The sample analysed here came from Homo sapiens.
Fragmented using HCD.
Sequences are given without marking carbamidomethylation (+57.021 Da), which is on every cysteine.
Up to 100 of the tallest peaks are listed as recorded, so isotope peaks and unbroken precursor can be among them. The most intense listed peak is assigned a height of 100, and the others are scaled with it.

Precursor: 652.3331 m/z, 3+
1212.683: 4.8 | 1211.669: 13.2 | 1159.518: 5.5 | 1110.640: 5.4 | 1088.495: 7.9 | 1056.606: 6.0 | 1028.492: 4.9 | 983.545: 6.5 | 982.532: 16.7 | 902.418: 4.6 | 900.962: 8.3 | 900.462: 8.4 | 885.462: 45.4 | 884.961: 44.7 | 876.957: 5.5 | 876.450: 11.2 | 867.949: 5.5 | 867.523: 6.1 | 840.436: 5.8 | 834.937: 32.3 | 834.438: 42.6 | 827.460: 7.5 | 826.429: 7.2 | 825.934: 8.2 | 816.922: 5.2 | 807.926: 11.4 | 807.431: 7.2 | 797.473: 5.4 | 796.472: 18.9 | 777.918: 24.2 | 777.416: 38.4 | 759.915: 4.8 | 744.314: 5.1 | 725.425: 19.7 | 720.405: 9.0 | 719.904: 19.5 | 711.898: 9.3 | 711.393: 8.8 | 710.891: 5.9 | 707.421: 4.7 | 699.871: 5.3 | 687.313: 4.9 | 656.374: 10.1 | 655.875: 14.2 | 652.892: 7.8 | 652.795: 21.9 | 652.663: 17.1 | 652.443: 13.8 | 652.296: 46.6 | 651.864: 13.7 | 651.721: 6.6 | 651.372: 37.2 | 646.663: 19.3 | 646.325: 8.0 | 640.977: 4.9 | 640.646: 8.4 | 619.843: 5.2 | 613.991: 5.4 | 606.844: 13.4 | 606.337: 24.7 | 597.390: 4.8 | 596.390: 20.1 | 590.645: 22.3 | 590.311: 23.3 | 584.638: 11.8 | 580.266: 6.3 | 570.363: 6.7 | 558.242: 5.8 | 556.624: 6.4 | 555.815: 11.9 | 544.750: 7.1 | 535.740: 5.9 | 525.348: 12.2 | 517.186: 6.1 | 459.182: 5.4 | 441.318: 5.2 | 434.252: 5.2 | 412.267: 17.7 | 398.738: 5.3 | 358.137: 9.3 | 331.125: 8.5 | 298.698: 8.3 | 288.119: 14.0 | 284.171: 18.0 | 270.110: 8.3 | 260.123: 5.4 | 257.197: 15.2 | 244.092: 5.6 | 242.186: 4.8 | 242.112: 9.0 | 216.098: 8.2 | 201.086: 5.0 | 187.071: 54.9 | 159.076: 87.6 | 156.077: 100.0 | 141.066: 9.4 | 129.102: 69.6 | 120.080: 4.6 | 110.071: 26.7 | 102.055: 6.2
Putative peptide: DATNDQVTKDAAEAIKKH, 0.99
Formula: C81H135N25O31 | Mass error: +1.0 ppm | Matched intensity: 74% | Bonds covered: 17 of 17 | From protein: Isocitrate dehydrogenase [NADP] cytoplasmic (IDH1, O75874) | Position in protein: 50-67 | Organism: Homo sapiens
Annotation: 102.06 -> immonium E, 110.07 -> immonium H, 156.08 -> y1, 159.08 -> a2, 187.07 -> b2, 201.09 -> internal AE, 216.10 -> internal TN, 242.19 -> internal IK, 244.09 -> internal DQ, 257.20 -> internal KK, 260.12 -> a3, 270.11 -> b3-H2O, 284.17 -> y2, 288.12 -> b3, 298.70 -> y5^2, 331.13 -> internal TND, 358.14 -> internal NDQ, 398.74 -> y7^2, 412.27 -> y3, 434.25 -> y8^2, 441.32 -> internal AIKK, 459.18 -> internal TNDQ, 517.19 -> b5, 525.35 -> y4, 535.74 -> b10-H2O^2, 544.75 -> b10^2, 555.82 -> y10^2, 556.62 -> y15^3, 580.27 -> b11^2, 590.31 -> y16^3, 590.65 -> y16^3 iso1, 596.39 -> y5, 597.39 -> y5 iso1, 606.34 -> y11^2, 606.84 -> y11^2 iso1, 613.99 -> y17^3, 646.33 -> prec-H2O^3, 646.66 -> prec-NH3^3, 655.88 -> y12^2, 656.37 -> y12^2 iso1, 707.42 -> y6-H2O, 710.89 -> y13-H2O^2, 711.39 -> y13-NH3^2, 711.90 -> y13-NH3^2 iso1, 719.90 -> y13^2, 720.41 -> y13^2 iso1, 725.43 -> y6, 744.31 -> b7, 777.42 -> y14^2, 777.92 -> y14^2 iso1, 796.47 -> y7, 797.47 -> y7 iso1, 825.93 -> y15-NH3^2, 826.43 -> y15-NH3^2 iso1, 834.44 -> y15^2, 834.94 -> y15^2 iso1, 876.45 -> y16-NH3^2, 876.96 -> y16-NH3^2 iso1, 884.96 -> y16^2, 885.46 -> y16^2 iso1, 900.46 -> b17^2, 900.96 -> b17^2 iso1, 982.53 -> y9, 1088.50 -> b10, 1110.64 -> y10, 1159.52 -> b11, 1211.67 -> y11, 1212.68 -> y11 iso1